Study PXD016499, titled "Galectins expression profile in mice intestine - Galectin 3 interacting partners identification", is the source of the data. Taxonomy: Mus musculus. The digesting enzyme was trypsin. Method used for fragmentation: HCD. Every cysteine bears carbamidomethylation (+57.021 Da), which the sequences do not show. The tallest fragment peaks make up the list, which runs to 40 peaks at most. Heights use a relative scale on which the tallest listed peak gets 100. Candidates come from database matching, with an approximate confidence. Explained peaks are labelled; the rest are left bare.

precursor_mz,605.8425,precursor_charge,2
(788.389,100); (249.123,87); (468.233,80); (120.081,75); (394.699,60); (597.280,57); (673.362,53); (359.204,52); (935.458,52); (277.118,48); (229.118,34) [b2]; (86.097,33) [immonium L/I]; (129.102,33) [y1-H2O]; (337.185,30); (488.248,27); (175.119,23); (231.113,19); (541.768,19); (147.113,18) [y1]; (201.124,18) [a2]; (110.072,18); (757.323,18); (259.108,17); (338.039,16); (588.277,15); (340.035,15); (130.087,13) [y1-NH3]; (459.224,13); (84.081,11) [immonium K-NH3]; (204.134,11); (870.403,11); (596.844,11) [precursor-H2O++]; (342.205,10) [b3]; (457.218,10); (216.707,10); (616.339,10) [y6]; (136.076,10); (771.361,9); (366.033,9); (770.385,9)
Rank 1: (ac)-VSIRPAPETAK
Reliability: 35%
Could also be: n/a